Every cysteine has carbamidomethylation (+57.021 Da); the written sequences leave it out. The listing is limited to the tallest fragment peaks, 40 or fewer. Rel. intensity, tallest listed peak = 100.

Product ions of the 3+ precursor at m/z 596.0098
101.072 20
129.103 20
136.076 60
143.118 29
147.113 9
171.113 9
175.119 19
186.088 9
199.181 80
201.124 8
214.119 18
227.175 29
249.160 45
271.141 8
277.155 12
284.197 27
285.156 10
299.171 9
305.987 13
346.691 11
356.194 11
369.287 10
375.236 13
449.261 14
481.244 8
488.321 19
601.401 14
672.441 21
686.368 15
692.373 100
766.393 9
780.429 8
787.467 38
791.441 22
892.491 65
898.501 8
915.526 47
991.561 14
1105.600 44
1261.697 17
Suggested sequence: LLGIQGVNVTVPYKER (99%)
Mods: none
Formula: C81H136N22O23
Calculated monoisotopic mass: 1785.0149 Da
Precursor error: -4.1 ppm
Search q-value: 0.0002
Source protein: Shikimate dehydrogenase (NADP(+)) (aroE1, Q187E7)
Residues: 52-67
Taxon: Clostridioides difficile
Order not fixed by the main ion series: I4-Q5, G6-V7, P12-E15
Labelled peaks: y5 = 692.373, a2 = 199.181, y7 = 892.491, Y immonium = 136.076, y9 = 1105.600, internal-LG-CO = 143.118, b2 = 227.175, b3 = 284.197, y6 = 791.441, Q immonium = 101.072, y1 = 175.119, internal-VN = 214.119, y11 = 1261.697, y12-H2O 2+ = 686.368, y8 = 991.561, y5 2+ = 346.691, internal-GIQG = 356.194, internal-QGV = 285.156, internal-LG = 171.113, internal-GIQ = 299.171, internal-QG = 186.088, internal-GVN = 271.141, y14 2+ = 780.429, internal-VT = 201.124

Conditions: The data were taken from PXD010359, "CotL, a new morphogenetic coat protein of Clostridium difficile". In terms of species, the sample is from Clostridioides difficile 630. The sample: strain: 630; material: spores; extract: total spore proteins, urea 8 M. Protein digestion was performed with trypsin. Acquisition details: instrument Q Exactive HF, fragmentation HCD.